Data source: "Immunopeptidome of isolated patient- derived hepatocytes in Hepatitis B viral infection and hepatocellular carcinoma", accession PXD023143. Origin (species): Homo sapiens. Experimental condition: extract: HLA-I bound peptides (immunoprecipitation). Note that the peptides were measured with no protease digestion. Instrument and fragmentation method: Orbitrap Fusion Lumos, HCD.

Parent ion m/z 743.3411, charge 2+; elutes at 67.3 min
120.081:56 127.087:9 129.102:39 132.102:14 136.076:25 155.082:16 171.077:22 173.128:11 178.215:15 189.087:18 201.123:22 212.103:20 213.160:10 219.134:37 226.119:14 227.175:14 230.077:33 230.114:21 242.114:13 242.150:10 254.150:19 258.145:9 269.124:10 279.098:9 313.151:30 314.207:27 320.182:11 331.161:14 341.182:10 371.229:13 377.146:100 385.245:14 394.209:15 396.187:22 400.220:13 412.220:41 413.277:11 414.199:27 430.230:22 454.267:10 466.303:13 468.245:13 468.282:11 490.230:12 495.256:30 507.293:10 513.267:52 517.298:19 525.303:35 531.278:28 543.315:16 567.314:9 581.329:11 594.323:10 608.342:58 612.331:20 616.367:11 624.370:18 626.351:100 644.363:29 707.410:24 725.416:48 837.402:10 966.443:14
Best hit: NDFLSASSDTQTSL, 90%
Mods: none | Mass error: +3.1 ppm | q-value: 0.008 | Organism: Homo sapiens
Peak labels: 120.081 immonium F, 132.102 y1, 201.123 y2-H2O, 219.134 y2, 230.077 b2, 313.151 internal TQT-H2O, 320.182 y3, 331.161 internal TQT, 377.146 b3, 430.230 y4-H2O, 490.230 b4, 531.278 y5-H2O